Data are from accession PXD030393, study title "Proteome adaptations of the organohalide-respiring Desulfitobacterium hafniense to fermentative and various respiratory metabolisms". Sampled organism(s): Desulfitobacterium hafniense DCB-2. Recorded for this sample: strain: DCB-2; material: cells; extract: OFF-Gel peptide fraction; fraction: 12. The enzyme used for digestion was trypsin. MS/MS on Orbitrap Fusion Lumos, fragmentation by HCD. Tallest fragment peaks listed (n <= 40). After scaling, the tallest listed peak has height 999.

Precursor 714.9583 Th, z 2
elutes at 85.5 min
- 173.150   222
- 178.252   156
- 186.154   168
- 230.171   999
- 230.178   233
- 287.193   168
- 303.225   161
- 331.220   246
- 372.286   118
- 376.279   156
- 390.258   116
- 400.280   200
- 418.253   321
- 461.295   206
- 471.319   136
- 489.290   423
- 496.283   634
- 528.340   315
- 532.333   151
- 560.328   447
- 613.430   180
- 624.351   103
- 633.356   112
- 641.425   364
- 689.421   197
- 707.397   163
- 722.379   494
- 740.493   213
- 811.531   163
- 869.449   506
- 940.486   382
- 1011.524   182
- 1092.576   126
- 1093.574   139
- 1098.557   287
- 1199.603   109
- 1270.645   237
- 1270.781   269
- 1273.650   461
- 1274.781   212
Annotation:
ion	m/z
y1 +K[TMT6plex]	376.28
y4 +AQN	689.42
b1 +[TMT6plex]-G	287.19
b2 +L	400.28
b3 +A	471.32
b4 +G	528.34
b5 +L	641.43
b6 +V	740.49
b7 +A	811.53
a2	372.29
a5	613.43
whole tag	230.17
Leading candidate: [TMT6plex]-GLAGLVAQNK[TMT6plex], probability 0.99
PTMs: a TMT 6/10/11-plex tag on the N-terminus and a TMT 6/10/11-plex tag on K10; Calculated mass: 1427.8866 Da; Bond coverage: 8 of 9; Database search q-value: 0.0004; Protein match: Methyl-accepting chemotaxis sensory transducer (Dhaf_0686, B8FVW4); Position in protein: 415-424; Taxon: Desulfitobacterium hafniense; Residues the ladder does not order: Q8-N9